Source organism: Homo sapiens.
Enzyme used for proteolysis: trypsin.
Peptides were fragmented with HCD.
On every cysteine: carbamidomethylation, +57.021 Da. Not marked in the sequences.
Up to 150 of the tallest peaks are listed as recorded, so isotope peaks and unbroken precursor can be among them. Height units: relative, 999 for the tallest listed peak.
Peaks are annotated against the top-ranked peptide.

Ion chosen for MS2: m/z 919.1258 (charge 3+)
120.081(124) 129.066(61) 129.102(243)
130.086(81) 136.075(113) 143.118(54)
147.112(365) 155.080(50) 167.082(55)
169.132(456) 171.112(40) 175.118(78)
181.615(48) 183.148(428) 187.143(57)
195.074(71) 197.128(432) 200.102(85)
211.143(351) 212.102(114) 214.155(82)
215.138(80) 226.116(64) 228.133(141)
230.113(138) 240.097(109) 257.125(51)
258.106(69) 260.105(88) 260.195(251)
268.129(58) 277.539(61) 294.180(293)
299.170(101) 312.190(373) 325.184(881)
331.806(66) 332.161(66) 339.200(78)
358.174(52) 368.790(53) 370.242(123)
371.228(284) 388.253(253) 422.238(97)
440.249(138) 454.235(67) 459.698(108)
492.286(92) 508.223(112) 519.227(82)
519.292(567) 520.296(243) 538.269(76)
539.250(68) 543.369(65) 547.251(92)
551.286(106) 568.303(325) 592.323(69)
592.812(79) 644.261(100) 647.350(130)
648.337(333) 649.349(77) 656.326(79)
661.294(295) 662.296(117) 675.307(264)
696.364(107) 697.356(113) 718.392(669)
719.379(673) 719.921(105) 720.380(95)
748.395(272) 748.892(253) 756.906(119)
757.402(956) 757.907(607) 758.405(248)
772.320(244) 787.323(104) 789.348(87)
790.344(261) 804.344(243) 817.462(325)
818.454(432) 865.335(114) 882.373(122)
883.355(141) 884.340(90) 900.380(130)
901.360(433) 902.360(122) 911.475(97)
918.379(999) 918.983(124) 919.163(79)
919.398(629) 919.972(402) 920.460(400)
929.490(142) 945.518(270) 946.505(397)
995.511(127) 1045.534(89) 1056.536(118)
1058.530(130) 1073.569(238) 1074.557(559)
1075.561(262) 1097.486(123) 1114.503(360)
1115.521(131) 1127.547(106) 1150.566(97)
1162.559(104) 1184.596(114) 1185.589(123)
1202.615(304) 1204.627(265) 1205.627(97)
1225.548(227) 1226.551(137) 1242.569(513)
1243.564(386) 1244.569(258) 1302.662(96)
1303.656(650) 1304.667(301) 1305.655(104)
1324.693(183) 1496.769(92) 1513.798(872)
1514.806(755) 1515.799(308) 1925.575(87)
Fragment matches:
mz,ion
147.112,y_1
260.195,y_2
388.253,y_3
519.292,y_4
647.350,y_5
718.392,y_6
817.462,y_7
945.518,y_8
1074.557,y_9
1202.615,y_10
1303.656,y_11
1513.798,y_13
757.402,y_13++
212.102,b_2
661.294,b_6
789.348,b_7
1114.503,b_10
1242.569,b_11
129.102,y_1-H2O
130.086,y_1-NH3
370.242,y_3-H2O
371.228,y_3-NH3
1185.589,y_10-NH3
1496.769,y_13-NH3
748.395,y_13-H2O++
195.074,b_2-NH3
644.261,b_6-NH3
772.320,b_7-NH3
900.380,b_8-H2O
901.360,b_8-NH3
1097.486,b_10-NH3
1225.548,b_11-NH3
143.118,internal VA-CO
169.132,internal PV-CO
171.112,internal VA
183.148,internal PL-CO
187.143,internal LT-CO
197.128,internal PV
200.102,internal AQ
211.143,internal PL
215.138,internal LT
226.116,internal QP
228.133,internal VQ
230.113,internal TQ
240.097,internal QE-H2O
258.106,internal QE
260.105,internal QM
294.180,internal PLT-H2O
299.170,internal QVA
312.190,internal PLT
325.184,internal PVQ
339.200,internal QPL
422.238,internal PVQP
440.249,internal QPLT
547.251,internal PSTNF
675.307,internal PSTNFQ
120.081,immonium F
520.296,y_4 iso1
662.296,b_6 iso1
748.892,y_13-H2O++ iso1
757.907,y_13++ iso1
758.405,y_13++ iso2
902.360,b_8-NH3 iso1
1075.561,y_9 iso1
1226.551,b_11-NH3 iso1
1243.564,b_11 iso1
1244.569,b_11 iso2
1304.667,y_11 iso1
1514.806,y_13 iso1
1515.799,y_13 iso2
Hits:
1. NPSTNFQEPVQPLTQQ(deam)QVAQMQLK | about even, 45%
2. NPSTNFQEPVQPLTQQQ(deam)VAQMQLK | less likely, 30%
3. NPSTNFQEPVQPLTQ(deam)QQVAQMQLK | less likely, 10%
4. NPSTNFQEPVQPLTQQQVAQ(deam)MQLK | less likely, 10%
Localization is not certain.
From protein: Spermidine synthase (SRM, P19623) | Protein positions: 254-277 | Species: Homo sapiens